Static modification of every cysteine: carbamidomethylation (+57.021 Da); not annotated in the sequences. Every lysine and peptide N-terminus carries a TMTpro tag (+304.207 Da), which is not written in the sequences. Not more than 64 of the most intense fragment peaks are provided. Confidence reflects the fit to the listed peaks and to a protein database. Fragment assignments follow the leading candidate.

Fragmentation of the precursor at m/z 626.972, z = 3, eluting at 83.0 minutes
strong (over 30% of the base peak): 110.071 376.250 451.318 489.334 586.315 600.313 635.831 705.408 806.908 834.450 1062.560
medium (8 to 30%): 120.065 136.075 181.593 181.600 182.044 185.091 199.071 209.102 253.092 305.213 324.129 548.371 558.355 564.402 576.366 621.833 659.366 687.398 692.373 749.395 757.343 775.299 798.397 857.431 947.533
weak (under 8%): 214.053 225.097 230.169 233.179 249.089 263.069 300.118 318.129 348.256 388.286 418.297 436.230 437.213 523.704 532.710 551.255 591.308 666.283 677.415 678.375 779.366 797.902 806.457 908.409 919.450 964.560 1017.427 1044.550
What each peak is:
m/z 120.065: y1 +T
m/z 376.250: b1 +A
m/z 489.334: b2 +I
m/z 576.366: b3 +S
m/z 705.408: b4 +E
m/z 834.450: b5 +E
m/z 947.533: b6 +L
m/z 1062.560: b7 +D
m/z 600.313: b8²⁺ +H
m/z 635.831: b9²⁺ +A
m/z 692.373: b10²⁺ +L
m/z 749.395: b11²⁺ +N
m/z 806.908: b12²⁺ +D
m/z 249.089: y2-H2O
m/z 318.129: y3-CH4SO
m/z 558.355: b3-H2O
m/z 687.398: b4-H2O
m/z 1044.550: b7-H2O
m/z 591.308: b8-H2O²⁺
m/z 797.902: b12-H2O²⁺
m/z 798.397: b12-NH3²⁺
m/z 348.256: a1
m/z 548.371: a3
m/z 677.415: a4
m/z 806.457: a5
m/z 209.102: internal HA
m/z 225.097: internal DH-CO
m/z 253.092: internal DH
m/z 263.069: internal DM[+15.9949]
m/z 324.129: internal DHA
m/z 436.230: internal HALN
m/z 437.213: internal LDHA
m/z 110.071: imm. H
m/z 305.213: tag ion
Shortlist:
1) AISEELDHALNDM[+15.9949]T 99%
Calculated mass: 1877.9001 Da | Intensity explained: 71% | Backbone bonds with an ion: 13 of 13 | Species: Mus musculus | Termini: one end was not made by the enzyme | Residues whose order the peaks leave open: none

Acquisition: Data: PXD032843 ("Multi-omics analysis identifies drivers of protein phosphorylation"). Organism: Mus musculus. Sample details: strain: Collaborative Cross strains (mixed in multiplex); material: heart; treatment: fasted 6 hours; extract: Fe-NTA phosphopeptide enrichment; multiplexed samples: male and female mice of 58 Collaborative Cross strains plus pooled reference. The proteins were cleaved with trypsin. Fragmentation method: HCD.